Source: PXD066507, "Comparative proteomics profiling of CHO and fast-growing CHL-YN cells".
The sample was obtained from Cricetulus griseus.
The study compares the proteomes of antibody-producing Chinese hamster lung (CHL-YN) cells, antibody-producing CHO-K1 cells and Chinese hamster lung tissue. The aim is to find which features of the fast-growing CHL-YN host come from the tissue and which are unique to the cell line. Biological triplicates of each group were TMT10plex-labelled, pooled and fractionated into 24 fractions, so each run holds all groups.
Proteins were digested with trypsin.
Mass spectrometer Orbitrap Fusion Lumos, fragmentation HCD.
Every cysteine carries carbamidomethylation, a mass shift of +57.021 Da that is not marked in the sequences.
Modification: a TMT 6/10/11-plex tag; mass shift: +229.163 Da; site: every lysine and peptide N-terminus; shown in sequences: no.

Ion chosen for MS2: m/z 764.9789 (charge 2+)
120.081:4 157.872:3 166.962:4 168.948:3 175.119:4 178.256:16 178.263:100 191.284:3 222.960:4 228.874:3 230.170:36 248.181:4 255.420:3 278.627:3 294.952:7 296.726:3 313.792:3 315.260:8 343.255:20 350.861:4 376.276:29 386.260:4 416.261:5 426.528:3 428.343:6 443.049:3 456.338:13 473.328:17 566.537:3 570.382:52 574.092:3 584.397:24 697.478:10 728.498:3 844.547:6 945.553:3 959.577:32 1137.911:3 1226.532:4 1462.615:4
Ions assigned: 376.276 (y1), 473.328 (y2), 570.382 (y3), 945.553 (y6), 343.255 (b1), 456.338 (b2), 584.397 (b3), 697.478 (b4), 844.547 (b5), 959.577 (b6), 315.260 (a1), 428.343 (a2), 120.081 (imm. F), 230.170 (intact tag)
Candidate sequences:
1) LLQLFDPPK (0.99)
Modified residues: only the fixed ones
Matched intensity: 56%
Bonds covered: 8 of 8
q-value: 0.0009
Precursor neutral mass: 1527.943 Da
Residues the ladder does not order: none